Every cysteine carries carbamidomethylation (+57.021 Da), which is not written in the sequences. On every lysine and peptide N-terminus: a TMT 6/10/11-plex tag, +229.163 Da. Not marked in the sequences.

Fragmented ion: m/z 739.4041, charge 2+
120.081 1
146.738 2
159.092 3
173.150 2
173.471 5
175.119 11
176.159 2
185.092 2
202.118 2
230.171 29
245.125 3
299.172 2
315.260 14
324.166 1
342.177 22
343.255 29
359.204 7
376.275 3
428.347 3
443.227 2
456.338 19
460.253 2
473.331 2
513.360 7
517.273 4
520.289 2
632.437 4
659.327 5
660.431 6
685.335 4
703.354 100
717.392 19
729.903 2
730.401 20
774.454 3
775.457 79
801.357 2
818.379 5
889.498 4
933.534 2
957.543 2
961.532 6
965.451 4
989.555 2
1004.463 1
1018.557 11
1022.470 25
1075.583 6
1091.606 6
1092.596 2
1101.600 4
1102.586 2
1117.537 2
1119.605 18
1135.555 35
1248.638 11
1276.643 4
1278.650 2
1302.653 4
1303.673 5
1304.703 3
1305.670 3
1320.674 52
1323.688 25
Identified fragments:
175.119,y1
359.204,y3
460.253,y4
517.273,y5
703.354,y6
818.379,y7
965.451,y8
1022.470,y9
1135.555,y10
343.255,b1
456.338,b2
513.360,b3
660.431,b4
775.457,b5
961.532,b6
1018.557,b7
1119.605,b8
245.125,y2-NH3
342.177,y3-NH3
443.227,y4-NH3
801.357,y7-NH3
1004.463,y9-H2O
1117.537,y10-H2O
1101.600,b8-H2O
315.260,a1
428.347,a2
632.437,a4
933.534,a6
1091.606,a8
730.401,p-H2O++
185.092,PS internal
120.081,imm(F)
159.092,imm(W)
230.171,intact tag
ID: LLGFDWGTPSR
ID confidence: secure
Could also be: none
PTMs: only the fixed ones | Elemental formula: C66[13C]4H105N16[15N]O18 | Intensity explained: 73% | Bond coverage: 9 of 10 | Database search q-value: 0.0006 | From protein: Flagellar associated protein (CHLRE_12g487700v5, A0A2K3D2B3) | Location: 208-218

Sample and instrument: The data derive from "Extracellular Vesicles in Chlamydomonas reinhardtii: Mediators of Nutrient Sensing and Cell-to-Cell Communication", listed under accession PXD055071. The sample is from Chlamydomonas reinhardtii. The sample: material: extracellular vesicles from culture medium. The protease here was trypsin. Data were collected with HCD fragmentation on Orbitrap Fusion.